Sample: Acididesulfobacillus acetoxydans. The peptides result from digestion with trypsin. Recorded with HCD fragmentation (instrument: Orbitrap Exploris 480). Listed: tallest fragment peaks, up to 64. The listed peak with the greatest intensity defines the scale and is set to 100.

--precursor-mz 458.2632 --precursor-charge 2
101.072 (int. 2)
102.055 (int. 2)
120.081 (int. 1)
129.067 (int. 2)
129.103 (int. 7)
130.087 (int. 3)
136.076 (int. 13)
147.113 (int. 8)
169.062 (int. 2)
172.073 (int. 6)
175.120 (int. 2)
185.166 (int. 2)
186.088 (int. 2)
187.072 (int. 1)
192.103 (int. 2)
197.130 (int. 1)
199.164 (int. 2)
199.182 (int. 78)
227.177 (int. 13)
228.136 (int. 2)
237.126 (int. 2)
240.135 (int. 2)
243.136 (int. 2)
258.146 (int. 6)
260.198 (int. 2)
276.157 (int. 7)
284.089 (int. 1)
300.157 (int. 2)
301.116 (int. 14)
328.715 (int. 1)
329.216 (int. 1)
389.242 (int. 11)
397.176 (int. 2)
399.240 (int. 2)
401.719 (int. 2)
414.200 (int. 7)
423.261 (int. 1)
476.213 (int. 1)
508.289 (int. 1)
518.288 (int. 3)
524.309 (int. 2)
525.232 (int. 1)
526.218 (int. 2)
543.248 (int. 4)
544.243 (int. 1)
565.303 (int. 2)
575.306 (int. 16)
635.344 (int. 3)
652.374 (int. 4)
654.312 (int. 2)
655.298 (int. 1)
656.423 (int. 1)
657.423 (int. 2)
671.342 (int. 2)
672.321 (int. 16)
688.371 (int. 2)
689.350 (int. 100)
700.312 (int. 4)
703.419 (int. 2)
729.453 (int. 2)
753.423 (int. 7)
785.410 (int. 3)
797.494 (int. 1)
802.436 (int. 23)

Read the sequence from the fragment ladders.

The 2+ precursor at m/z 458.2632 corresponds to a neutral mass of 914.512 Da.

Beginning at water plus a proton (19.018), read the y ions from the C-terminus:
y1 147.113: +128.095 = K
y2 276.157: +129.044 = E
y3 389.242: +113.085 = L/I
y4 518.288: +129.046 = E
y5 575.306: +57.018 = G
y6 689.350: +114.044 = N
y7 802.436: +113.086 = L/I
Interval from the last y ion to the full peptide (MH+): 113.08 = L/I

LINGELEK, calculated mass 914.507 Da, is the peptide that was matched. The ladders do not distinguish L from I.

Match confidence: secure, 99%
Matched peaks: 102.055 imm(E), 129.103 y1-H2O, 130.087 y1-NH3, 147.113 y1, 169.062 internal GE-H2O, 172.073 internal NG, 187.072 internal GE, 199.182 a2, 227.177 b2, 228.136 internal IN, 243.136 internal EL, 258.146 y2-H2O, 276.157 y2, 300.157 internal GEL, 301.116 internal NGE, 389.242 y3, 401.719 y7²⁺, 414.200 internal INGE, 518.288 y4, 575.306 y5, 671.342 y6-H2O, 672.321 y6-NH3, 689.350 y6, 785.410 y7-NH3, 802.436 y7